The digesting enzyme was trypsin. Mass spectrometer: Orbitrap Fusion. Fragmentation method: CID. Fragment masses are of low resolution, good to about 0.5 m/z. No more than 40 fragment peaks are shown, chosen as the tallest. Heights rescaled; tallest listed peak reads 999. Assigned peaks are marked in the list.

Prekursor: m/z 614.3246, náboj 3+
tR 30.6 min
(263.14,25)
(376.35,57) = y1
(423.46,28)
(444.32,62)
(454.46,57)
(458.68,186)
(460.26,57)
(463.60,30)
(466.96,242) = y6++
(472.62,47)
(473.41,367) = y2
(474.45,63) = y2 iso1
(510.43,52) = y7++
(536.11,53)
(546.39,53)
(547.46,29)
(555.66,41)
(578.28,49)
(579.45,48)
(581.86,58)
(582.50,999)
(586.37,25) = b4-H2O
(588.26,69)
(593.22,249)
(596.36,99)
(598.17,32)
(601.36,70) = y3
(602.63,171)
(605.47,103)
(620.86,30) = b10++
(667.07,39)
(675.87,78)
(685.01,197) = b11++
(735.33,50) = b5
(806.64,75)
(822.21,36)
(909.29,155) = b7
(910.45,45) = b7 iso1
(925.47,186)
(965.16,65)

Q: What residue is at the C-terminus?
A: Lysine [K].

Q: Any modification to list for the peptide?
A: Yes. Reportable: a TMT 6/10/11-plex tag on the N-terminus, oxidation on M10 and a TMT 6/10/11-plex tag on K13.

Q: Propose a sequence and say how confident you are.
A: [TMT6plex]-VTSSMSSPSM[Oxidation]QPK[TMT6plex], probability 0.95